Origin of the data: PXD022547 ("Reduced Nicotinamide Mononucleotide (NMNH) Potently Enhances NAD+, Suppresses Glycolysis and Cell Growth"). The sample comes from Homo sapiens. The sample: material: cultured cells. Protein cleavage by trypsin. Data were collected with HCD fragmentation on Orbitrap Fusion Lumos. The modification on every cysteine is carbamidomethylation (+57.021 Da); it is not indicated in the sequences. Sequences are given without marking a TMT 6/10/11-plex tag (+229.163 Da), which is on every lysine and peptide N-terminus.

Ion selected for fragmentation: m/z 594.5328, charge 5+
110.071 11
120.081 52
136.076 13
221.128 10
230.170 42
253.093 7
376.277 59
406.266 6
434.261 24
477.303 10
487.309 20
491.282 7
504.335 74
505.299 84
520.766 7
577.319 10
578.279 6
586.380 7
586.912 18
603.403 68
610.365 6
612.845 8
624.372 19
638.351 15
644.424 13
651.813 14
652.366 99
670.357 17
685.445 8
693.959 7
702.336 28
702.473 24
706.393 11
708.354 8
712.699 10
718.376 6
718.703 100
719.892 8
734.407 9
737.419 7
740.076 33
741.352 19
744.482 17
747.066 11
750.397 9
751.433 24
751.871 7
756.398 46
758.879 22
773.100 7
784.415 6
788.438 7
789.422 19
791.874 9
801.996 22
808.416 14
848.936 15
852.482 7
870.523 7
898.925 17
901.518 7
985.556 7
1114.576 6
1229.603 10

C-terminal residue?
Lysine, symbol K.

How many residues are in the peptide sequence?
A total of 20 residues.

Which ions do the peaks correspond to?
imm. H 110.071; imm. F 120.081; tag ion 230.170; DH internal 253.093; y1+ 376.277; a2+ 406.266; b2+ 434.261; a3+ 477.303; y2-NH3+ 487.309; y2+ 504.335; b3+ 505.299; y3-NH3+ 586.380; y6++ 586.912; y3+ 603.403; a4+ 624.372; y7++ 644.424; b4+ 652.366; y4-NH3+ 685.445; y8++ 693.959; y4+ 702.473; y14+++ 706.393; b15+++ 718.703; y15+++ 740.076; b11++ 741.352; y9++ 744.482; b5+ 751.433; b16+++ 756.398; y16+++ 773.100; b17+++ 789.422; b12++ 791.874; y10++ 801.996; b6+ 852.482; y11++ 870.523; b14++ 898.925; y13++ 985.556; b8+ 1114.576; b9+ 1229.603

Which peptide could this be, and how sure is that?
GFAFVTFDDHDTVDKIVVQK
Posterior probability: 0.99

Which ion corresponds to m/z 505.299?
The identity of the m/z 505.299 peak is b3+: the first 3 residues (GFA), charge 1+.

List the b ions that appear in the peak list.
b2, b3, b4, b5, b6, b8, b9, b11, b12, b14, b15, b16 and b17.

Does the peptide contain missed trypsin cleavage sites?
Cleavage did not occur after K15; the total is 1.

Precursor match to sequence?
Expected m/z 594.5336; deviation -1.3 ppm.